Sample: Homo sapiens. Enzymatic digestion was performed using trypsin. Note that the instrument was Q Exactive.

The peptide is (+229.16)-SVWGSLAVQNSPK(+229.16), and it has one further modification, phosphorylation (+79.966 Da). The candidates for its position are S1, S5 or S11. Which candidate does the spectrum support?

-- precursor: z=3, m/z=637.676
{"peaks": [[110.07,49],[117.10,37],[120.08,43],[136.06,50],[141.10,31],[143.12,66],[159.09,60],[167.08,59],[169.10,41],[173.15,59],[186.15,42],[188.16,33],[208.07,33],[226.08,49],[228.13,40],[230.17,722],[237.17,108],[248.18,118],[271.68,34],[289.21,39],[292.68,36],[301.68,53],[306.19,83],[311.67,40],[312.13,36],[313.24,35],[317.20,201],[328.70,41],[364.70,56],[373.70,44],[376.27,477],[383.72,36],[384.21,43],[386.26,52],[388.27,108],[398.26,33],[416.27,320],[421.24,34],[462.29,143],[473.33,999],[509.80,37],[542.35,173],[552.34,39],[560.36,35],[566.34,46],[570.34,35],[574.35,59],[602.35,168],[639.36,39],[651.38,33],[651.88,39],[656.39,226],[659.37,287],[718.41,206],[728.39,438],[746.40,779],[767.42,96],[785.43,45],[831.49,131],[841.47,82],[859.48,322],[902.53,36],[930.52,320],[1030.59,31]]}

Evidence: b(5) at 746.40, b(6) at 859.48 and b(7) at 930.52. Fits S11. Does not fit S5. The ion evidence from b(5) at 746.40, b(6) at 859.48 and b(7) at 930.52 matches a modified S11 and not a modification on S1. Modification site S11, peptide (+229.16)-SVWGSLAVQNS(+79.97)PK(+229.16).

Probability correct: 0.99
Marked peaks:
W immonium 159.09
internal VQ 228.13
whole tag 230.17
y(2)++ 237.17
y(3)-H3PO4++ 271.68
a(1) 289.21
b(1) 317.20
y(4)-H3PO4++ 328.70
y(1) 376.27
a(2) 388.27
b(2)-H2O 398.26
b(2) 416.27
y(2) 473.33
y(3)-H3PO4 542.35
a(3) 574.35
b(3) 602.35
y(4)-H3PO4 656.39
b(4) 659.37
a(5) 718.41
b(5)-H2O 728.39
b(5) 746.40
a(6) 831.49
b(6)-H2O 841.47
b(6) 859.48
a(7) 902.53
b(7) 930.52